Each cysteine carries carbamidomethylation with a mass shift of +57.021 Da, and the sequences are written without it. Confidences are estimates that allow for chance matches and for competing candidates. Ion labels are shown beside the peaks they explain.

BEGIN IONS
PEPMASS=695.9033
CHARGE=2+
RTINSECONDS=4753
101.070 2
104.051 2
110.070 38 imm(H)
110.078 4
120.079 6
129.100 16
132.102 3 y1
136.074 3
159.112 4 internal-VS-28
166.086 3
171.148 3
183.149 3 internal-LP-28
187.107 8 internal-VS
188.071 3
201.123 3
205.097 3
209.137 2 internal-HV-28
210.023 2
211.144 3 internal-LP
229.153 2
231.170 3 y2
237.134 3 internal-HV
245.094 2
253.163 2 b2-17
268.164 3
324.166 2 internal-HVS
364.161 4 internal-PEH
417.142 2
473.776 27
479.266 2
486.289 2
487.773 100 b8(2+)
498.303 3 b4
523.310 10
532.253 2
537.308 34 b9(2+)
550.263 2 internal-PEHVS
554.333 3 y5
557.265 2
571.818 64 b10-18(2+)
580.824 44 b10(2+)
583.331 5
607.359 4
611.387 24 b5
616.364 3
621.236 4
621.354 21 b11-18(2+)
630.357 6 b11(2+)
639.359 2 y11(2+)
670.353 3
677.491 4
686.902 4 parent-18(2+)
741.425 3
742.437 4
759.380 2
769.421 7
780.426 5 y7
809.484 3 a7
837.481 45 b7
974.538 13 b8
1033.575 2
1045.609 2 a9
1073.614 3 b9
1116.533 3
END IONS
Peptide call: LREVLPEHVSVL
Conf.: 99%
Modified residues: none
Molecular formula: C63H107N17O18
Calculated mass: 1389.7980 Da
Precursor mass error: -4.3 ppm
Matched intensity: 75%
Stretches of unproven order: R2-V4, P6-E7

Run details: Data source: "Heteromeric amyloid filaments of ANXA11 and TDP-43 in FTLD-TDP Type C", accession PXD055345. Sample origin: Homo sapiens. Recorded for this sample: material: prefrontal cortex, sarkosyl-insoluble filament extract; clinical group: FTLD-TDP type C; extract: sarkosyl-insoluble, chymotrypsin digest; fraction: 4. The proteins had been digested by chymotrypsin. Instrument: Q Exactive Plus, HCD.